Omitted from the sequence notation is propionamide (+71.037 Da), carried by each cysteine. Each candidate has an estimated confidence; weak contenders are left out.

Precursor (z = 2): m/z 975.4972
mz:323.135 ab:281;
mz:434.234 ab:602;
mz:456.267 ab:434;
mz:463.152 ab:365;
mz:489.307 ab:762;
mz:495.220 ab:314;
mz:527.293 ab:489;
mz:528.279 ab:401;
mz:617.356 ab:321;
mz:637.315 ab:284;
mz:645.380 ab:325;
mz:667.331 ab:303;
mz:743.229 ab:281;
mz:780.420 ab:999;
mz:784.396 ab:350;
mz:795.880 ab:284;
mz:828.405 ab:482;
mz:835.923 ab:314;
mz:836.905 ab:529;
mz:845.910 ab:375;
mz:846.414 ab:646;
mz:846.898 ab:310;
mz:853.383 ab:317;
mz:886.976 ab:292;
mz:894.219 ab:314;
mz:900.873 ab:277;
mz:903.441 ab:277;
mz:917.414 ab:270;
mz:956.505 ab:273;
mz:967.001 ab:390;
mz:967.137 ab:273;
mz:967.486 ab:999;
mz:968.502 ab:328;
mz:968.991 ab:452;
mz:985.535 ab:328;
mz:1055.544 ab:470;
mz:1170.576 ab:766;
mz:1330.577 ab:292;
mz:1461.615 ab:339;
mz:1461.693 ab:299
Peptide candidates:
#1 RVEAAQETVADYQQTIK, 90%
PTMs: none
Elemental formula: C83H136N24O30
Monoisotopic mass: 1948.9854 Da
Error: -2.9 ppm
Intensity explained: 49%
Cleavages seen: 7 of 16
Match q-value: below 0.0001
Protein match: Dynactin subunit 1 (DCTN1, Q14203)
Position in protein: 502-518
Species: Homo sapiens
Residues the ladder does not order: R1-A5, Q6-E7, T8-A10, Q14-T15, I16-K17
Peaks accounted for:
y4	489.307
b5	527.293
b10(2+)	528.279
y5	617.356
b12(2+)	667.331
y6	780.420
b7	784.396
b15-18(2+)	836.905
b15(2+)	845.910
b15(2+) iso1	846.414
precursor-17(2+)	967.001
b9-17	967.486
b10	1055.544
b11	1170.576
b13	1461.693

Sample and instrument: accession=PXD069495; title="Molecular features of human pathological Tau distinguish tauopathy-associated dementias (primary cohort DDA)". The sample under study is from Homo sapiens. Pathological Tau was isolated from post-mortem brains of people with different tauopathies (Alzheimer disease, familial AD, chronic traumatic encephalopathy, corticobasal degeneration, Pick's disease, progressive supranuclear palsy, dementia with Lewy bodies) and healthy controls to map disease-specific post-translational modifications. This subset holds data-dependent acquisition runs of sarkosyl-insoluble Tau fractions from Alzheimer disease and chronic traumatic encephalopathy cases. Recorded for this sample: material: cerebral cortex; clinical group: Alzheimer disease; extract: sarkosyl-insoluble fraction. The protease here was trypsin. Instrument for these spectra: timsTOF Pro.